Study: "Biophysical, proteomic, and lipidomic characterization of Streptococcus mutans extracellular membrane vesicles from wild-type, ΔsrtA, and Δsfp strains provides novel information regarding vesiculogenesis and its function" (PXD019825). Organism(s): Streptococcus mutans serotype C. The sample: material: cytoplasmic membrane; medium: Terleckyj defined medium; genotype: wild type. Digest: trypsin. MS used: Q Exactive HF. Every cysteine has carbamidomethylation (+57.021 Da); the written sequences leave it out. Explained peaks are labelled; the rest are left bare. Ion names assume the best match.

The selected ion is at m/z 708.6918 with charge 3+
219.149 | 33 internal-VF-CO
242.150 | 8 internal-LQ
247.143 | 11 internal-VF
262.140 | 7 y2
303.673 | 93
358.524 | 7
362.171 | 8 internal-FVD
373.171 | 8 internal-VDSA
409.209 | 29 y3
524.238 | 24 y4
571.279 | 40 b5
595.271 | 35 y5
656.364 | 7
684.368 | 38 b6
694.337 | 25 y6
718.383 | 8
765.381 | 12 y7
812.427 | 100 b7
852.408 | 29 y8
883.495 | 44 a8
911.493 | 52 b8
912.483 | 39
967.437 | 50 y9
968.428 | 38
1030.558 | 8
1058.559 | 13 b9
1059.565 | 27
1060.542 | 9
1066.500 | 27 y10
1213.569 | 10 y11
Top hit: DREGLLQVFVDSAVADFDK
Confidence: 99%
Alternatives: nothing close
PTMs: none
Calculated mass: 2123.0535 Da
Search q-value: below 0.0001
Source protein: Aspartate--tRNA(Asp/Asn) ligase (aspS1, Q8DSG3)
Location: 40-58
Measured neutral mass: 2123.054 Da